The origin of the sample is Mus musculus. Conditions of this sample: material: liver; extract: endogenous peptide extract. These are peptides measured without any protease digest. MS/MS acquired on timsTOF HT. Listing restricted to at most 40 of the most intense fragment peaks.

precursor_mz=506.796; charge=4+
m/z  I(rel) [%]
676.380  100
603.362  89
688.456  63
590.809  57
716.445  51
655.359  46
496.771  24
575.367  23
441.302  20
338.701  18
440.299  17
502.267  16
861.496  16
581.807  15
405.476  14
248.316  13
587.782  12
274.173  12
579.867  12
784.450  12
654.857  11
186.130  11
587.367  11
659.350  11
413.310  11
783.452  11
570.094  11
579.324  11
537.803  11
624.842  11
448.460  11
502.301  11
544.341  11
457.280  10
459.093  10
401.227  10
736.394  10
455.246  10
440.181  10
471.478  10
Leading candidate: VRALYIKSTMGKPQRLY
ID confidence: very high
Other contenders: -
Modifications: none; Monoisotopic mass: 2023.1401 Da; Matched intensity: 52%; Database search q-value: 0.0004; Protein: Large ribosomal subunit protein uL1 (Rpl10a, P53026); Location: 201-217; Taxon: Mus musculus; Residues the ladder does not order: V1-L4, S8-T9, G11-K12, Q14-Y17
Peak assignments: 440.299 is b4, 457.280 is b8-H2O²⁺, 496.771 is y8²⁺, 575.367 is a5, 579.324 is y4, 581.807 is y10-H2O²⁺, 590.809 is y10²⁺, 603.362 is b5, 654.857 is y11²⁺, 659.350 is y5-NH3, 676.380 is y5, 716.445 is b6, 861.496 is y7